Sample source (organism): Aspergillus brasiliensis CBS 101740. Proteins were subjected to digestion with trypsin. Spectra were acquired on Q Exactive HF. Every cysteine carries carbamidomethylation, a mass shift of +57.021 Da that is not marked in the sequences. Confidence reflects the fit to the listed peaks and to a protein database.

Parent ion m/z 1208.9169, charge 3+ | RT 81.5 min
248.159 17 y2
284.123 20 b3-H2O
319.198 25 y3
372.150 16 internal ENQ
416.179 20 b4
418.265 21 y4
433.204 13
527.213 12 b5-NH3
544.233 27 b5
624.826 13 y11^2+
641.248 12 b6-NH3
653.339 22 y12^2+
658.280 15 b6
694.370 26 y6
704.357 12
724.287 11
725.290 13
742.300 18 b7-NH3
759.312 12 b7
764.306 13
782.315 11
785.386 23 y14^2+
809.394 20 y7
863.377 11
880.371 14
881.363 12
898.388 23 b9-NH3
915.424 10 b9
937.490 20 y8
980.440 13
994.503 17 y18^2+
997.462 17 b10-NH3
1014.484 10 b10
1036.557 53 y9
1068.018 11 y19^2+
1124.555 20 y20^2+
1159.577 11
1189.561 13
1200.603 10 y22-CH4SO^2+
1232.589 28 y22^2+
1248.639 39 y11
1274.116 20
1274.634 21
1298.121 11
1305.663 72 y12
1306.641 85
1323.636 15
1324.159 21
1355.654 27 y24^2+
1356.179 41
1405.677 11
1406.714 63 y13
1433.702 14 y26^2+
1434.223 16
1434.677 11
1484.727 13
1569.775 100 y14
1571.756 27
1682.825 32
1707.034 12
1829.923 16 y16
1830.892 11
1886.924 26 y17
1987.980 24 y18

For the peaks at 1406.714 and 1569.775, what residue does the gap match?
The gap comes to 163.061. The residue that fits is tyrosine (Y), residue mass 163.063.

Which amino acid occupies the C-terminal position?
K (lysine).

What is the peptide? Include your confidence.
ATENQNTGVVFSEIM(ox)TGFIYTGPDVKDFEVATK
Chance of being right: 99%
Other possibilities: none in contention

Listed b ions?
b4, b5, b6, b7, b9 and b10.

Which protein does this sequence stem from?
Cholesterol oxidase (ASPBRDRAFT_204420, A0A1L9URA2), residues 712 to 744.

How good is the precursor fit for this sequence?
Calculated m/z 1208.9187 implies an error of -1.5 ppm.